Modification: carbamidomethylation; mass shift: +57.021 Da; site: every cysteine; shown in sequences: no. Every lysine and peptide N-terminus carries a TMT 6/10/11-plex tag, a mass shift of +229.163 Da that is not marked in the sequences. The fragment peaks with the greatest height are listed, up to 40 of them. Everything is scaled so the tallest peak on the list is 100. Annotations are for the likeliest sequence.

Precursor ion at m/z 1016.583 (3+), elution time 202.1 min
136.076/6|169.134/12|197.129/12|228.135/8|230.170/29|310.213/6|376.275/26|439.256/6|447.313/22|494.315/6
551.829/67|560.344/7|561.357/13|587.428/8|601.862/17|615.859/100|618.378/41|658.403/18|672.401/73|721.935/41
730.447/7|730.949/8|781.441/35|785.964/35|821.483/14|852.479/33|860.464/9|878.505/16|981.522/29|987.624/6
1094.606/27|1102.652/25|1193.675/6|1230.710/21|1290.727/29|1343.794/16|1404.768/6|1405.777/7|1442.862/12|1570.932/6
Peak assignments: 376.275 is y1; 447.313 is y2; 561.357 is y3; 618.378 is y4; 781.441 is y5; 852.479 is y6; 981.522 is y7; 1094.606 is y8; 1193.675 is y9; 1290.727 is y10; 1404.768 is y11; 587.428 is b1; 987.624 is b5; 494.315 is b5 2+; 1102.652 is b6; 551.829 is b6 2+; 1230.710 is b7; 615.859 is b7 2+; 1343.794 is b8; 672.401 is b8 2+; 1442.862 is b9; 721.935 is b9 2+; 1570.932 is b10; 785.964 is b10 2+; 821.483 is b11 2+; 878.505 is b12 2+; 169.134 is internal-PV-CO; 197.129 is internal-PV; 228.135 is internal-VQ; 310.213 is internal-PVL; 439.256 is internal-PVLE; 136.076 is immonium Y; 230.170 is tag ion; 1405.777 is y11 iso1
Candidate peptides:
- KGTLEDQIVQANPVLEAYGNAK picked at isotope +2 (99%)
PTMs: only the fixed ones
Intensity explained: 93%
Backbone bonds with an ion: 18 of 21
Precursor neutral mass: 3046.727 Da (M+2 peak)
Residues the ladder does not order: G2-E5

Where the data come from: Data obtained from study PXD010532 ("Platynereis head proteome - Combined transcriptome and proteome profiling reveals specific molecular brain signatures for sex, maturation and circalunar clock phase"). Species: Platynereis dumerilii. Sample conditions: material: head; time: immature; mixed in run: new moon and free-running full moon, immature heads. Protease used: trypsin. How were the spectra acquired? On Q Exactive, using HCD.